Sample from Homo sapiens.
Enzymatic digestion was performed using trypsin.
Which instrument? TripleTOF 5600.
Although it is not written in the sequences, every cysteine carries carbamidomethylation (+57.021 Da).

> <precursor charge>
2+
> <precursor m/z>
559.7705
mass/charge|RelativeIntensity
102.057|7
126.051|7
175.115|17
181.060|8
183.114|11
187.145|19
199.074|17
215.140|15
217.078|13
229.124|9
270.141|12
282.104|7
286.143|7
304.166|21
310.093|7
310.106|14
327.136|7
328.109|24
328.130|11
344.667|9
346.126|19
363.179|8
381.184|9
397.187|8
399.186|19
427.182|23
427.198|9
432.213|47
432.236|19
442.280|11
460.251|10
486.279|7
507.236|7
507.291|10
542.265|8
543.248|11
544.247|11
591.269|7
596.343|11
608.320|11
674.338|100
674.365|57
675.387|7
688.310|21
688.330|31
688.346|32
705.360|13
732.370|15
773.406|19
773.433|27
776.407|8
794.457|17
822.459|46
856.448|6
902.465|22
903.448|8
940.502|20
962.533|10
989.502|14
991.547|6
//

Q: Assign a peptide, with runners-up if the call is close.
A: ESEVLEGAER
Match probability: 0.99

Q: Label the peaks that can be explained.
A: a1 102.057, b2-H2O 199.074, b2 217.078, y2 304.166, b3-H2O 328.109, b3 346.126, b4-H2O 427.182, y4 432.213, y5-H2O 543.248, y5-NH3 544.247, y6 674.338, y7 773.406, y8 902.465, y9 989.502

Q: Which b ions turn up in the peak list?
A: b2 and b3.

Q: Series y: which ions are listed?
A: y2, y4, y6, y7, y8 and y9.

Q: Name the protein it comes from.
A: Golgin subfamily B member 1 (GOLGB1, Q14789), residues 844 to 853.

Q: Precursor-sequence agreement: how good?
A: By calculation the m/z is 559.7698, which means an error of +1.2 ppm.